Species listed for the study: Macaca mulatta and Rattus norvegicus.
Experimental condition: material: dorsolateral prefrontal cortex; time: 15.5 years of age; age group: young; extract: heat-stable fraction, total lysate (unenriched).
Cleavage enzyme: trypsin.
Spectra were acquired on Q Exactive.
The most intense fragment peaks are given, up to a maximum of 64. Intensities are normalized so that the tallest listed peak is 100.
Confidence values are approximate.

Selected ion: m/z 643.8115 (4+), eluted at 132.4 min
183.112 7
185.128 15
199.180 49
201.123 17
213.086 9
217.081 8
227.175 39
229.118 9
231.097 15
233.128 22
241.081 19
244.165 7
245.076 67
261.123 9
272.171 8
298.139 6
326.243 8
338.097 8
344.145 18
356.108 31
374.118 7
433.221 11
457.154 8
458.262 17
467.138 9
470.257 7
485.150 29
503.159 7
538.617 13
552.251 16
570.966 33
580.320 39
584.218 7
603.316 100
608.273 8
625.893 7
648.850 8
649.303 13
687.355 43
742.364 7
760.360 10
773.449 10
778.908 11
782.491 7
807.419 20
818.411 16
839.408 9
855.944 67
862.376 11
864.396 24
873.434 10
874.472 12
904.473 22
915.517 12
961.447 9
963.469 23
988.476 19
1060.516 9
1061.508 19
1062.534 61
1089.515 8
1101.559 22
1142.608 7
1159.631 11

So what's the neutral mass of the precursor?
2571.217 Da, the result of (m/z minus 1.00728) times 4.

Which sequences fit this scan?
#1 EEDEVYPPGPYHPFPNYIRPR - 99%

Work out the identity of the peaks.
272.171	y2
915.517	y7
458.262	y7 2+
1159.631	y9
580.320	y9 2+
648.850	y10 2+
778.908	y12 2+
807.419	y13 2+
538.617	y13 3+
855.944	y14 2+
570.966	y14 3+
904.473	y15 2+
603.316	y15 3+
374.118	b3
503.159	b4
1142.608	y9-NH3
241.081	b2-H2O
356.108	b3-H2O
485.150	b4-H2O
584.218	b5-H2O
231.097	a2
201.123	EV-CO internal
217.081	ED-CO internal
229.118	EV internal
233.128	YP-CO internal
245.076	ED internal
261.123	YP internal
344.145	DEV internal
552.251	PGPYH internal
649.303	PPGPYH internal

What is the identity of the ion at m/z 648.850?
m/z 648.850 is assigned as y10 2+, that is, the last 10 residues (HPFPNYIRPR), charge 2+.

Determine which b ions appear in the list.
b3 and b4.

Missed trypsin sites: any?
No site was missed.

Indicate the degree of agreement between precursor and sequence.
Using the theoretical m/z of 643.8118, one obtains an error of -0.5 ppm.